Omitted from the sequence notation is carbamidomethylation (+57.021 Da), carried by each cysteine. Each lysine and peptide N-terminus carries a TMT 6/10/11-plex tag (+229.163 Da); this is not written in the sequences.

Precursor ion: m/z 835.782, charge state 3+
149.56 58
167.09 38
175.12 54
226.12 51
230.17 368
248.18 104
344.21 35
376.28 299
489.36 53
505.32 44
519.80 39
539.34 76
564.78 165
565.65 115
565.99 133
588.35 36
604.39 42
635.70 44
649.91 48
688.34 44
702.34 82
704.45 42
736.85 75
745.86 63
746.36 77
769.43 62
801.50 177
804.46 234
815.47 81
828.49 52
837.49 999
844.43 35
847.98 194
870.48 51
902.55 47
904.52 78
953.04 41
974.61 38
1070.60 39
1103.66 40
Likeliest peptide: SRGEGPEADFQSLTPSQIK 0.90
PTMs: only the fixed ones; Formula: C103[13C]8H179N27[15N]2O36; Bond coverage: 8 of 18; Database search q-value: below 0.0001; Neutral mass: 2504.324 Da
Peak assignments:
230.17	whole tag
344.21	y4-NH3++
376.28	y1
489.36	y2
564.78	b9++
702.34	b11++
704.45	y4
736.85	b12-H2O++
745.86	b12++
746.36	b12++ 13C
801.50	y5
902.55	y6

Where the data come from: The material is from Sus scrofa domesticus. Experimental condition: strain: Large White; material: myocardial tissue. Cleaved with trypsin. Run on Orbitrap Fusion, fragmented with HCD.